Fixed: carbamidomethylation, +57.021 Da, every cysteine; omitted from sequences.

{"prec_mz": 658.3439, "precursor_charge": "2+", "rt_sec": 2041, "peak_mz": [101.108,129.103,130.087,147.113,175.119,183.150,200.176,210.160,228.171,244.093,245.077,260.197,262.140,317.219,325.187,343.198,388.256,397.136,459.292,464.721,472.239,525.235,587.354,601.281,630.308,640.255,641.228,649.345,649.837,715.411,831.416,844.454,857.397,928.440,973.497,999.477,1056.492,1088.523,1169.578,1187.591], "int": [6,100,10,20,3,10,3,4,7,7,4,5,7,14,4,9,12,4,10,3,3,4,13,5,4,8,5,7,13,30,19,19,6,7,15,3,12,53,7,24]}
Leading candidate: KVDEEGAGAAAGLK, probability 99%
Modified residues: none
Chemical formula: C55H94N16O21
Calculated mass: 1314.6779 Da
Mass error: -3.6 ppm
Intensity explained: 86%
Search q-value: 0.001
Protein match: Probable periplasmic serine endoprotease DegP-like (htrA, D8DWJ3)
Location: 320-333
Taxon: Segatella baroniae
Cleavage: one end was not made by the enzyme
Peak identities: {"a1": 101.108, "y1-H2O": 129.103, "y1-NH3": 130.087, "y1": 147.113, "a2": 200.176, "b2-H2O": 210.160, "b2": 228.171, "internal-DE": 245.077, "y2": 260.197, "y3": 317.219, "b3-H2O": 325.187, "b3": 343.198, "y4": 388.256, "y5": 459.292, "b10++": 464.721, "b4": 472.239, "y7": 587.354, "b5": 601.281, "prec-H2O++": 649.345, "prec-NH3++": 649.837, "y9": 715.411, "y10": 844.454, "b9": 857.397, "b10": 928.440, "y11": 973.497, "b11": 999.477, "b12": 1056.492, "y12": 1088.523, "b13": 1169.578, "y13": 1187.591}

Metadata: The sample under study is from Segatella baroniae B14. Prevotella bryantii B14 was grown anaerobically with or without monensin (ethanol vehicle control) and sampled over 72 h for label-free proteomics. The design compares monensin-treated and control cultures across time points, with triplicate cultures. The sample: strain: B14; material: cells; medium: M2-B. Peptides were generated by digestion with trypsin. Tandem mass spectra were obtained on Q Exactive HF by means of HCD fragmentation.